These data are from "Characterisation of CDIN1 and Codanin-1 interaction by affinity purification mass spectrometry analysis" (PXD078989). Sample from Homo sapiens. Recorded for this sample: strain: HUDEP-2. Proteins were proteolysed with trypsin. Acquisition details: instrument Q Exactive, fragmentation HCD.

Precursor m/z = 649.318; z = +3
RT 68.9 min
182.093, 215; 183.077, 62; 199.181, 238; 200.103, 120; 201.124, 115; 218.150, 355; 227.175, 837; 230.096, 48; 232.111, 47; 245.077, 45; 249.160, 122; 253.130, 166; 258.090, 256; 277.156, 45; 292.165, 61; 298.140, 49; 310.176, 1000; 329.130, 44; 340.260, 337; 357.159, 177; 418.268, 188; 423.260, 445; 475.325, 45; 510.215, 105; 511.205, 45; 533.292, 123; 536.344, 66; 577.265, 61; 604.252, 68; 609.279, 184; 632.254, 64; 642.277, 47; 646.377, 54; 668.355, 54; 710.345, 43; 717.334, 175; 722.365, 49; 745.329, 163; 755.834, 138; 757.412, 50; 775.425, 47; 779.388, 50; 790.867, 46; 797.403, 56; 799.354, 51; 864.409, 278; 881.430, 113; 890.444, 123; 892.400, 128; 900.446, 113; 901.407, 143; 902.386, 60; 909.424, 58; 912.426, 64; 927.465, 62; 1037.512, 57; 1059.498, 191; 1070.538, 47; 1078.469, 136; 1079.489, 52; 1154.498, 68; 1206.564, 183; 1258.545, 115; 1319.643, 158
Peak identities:
218.150: y2
182.093: b2-H2O
1059.498: y9
418.268: y4
609.279: b6-H2O
1206.564: y10
357.159: PC(cam)V internal
253.130: b3-H2O
1319.643: y11
533.292: y5
200.103: b2
201.124: y2-NH3
900.446: y16-H2O^2
510.215: b5-H2O
912.426: y8
183.077: b2-NH3
797.403: y7
646.377: y6
779.388: y7-H2O
722.365: b7-H2O
329.130: APC(cam) internal
Putative peptide: QAAPC(cam)VLFFDELDSIAK with a sodium ion in place of a proton (+21.982 Da); the site is not settled 90%
Protein match: Transitional endoplasmic reticulum ATPase (VCP, P55072)
Location: 568-584
Organism: Homo sapiens